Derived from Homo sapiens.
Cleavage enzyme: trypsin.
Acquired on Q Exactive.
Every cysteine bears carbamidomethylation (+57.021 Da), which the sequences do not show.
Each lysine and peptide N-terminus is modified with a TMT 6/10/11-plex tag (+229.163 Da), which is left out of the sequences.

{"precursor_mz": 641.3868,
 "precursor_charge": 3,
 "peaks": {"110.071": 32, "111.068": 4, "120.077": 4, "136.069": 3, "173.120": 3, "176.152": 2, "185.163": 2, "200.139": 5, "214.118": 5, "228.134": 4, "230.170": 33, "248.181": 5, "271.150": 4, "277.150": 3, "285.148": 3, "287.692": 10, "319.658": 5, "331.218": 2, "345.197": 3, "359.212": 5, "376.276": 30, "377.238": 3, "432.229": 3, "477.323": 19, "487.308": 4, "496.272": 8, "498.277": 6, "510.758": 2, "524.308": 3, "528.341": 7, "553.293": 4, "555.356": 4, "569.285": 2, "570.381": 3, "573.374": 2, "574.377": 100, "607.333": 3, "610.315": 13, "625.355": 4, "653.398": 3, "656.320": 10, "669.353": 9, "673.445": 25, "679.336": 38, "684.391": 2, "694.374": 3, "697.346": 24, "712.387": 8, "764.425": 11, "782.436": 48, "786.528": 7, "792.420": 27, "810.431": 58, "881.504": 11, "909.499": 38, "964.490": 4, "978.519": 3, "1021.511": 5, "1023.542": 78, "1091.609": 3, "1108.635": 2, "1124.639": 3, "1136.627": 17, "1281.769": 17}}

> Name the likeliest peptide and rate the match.
EHGGSIVNIIVPTK
Conf.: almost certain, 99%

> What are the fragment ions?
* 574.377 = y3
* 1023.542 = b8
* 810.431 = b6
* 782.436 = a6
* 679.336 = b5-H2O
* 909.499 = b7
* 230.170 = whole tag
* 110.071 = H immonium
* 376.276 = y1
* 792.420 = b6-H2O
* 673.445 = y4
* 697.346 = b5
* 477.323 = y2
* 1136.627 = b9
* 610.315 = b4
* 881.504 = a7
* 287.692 = y3++
* 669.353 = a5
* 496.272 = b2
* 786.528 = y5
* 200.139 = internal-NI-CO
* 214.118 = internal-VN
* 359.212 = b1
* 553.293 = b3
* 228.134 = internal-NI
* 625.355 = b10++
* 277.150 = b3++
* 331.218 = a1
* 1108.635 = a9